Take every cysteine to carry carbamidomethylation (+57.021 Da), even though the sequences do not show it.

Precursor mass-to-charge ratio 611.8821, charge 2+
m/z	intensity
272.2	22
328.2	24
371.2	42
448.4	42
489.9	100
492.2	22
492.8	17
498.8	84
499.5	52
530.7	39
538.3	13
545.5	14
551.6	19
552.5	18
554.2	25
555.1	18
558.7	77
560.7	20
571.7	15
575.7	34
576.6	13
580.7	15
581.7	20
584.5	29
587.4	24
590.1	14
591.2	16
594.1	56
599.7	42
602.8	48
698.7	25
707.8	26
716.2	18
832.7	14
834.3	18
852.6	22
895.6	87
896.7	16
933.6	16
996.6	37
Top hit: ILTPSGALVVPR (prob. 0.90)
Mods: none
Molecular formula: C56H99N15O15
Theoretical neutral mass: 1221.7445 Da
Share of listed intensity explained: 35%
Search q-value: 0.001
Order not fixed by the main ion series: P4-V9, P11-R12
Fragment assignments: 272.2 (y2); 371.2 (y3); 895.6 (y9); 448.4 (y9(2+)); 996.6 (y10); 498.8 (y10(2+)); 328.2 (b3); 852.6 (b9); 933.6 (b10-H2O); 602.8 (parent-H2O(2+)); 896.7 (y9 iso1)

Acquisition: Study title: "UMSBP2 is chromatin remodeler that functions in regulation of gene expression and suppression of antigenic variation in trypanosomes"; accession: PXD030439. Sample from Trypanosoma brucei. The sample: material: cell lysate; treatment: affinity pull-down with TbUMSBP2 bait; extract: high-salt eluate, SDS-PAGE gel band, tryptic digest. Peptides were generated by digestion with trypsin. The spectra come from LTQ Orbitrap, and fragmentation was by CID. MS2 resolution: low (0.5 m/z tolerance).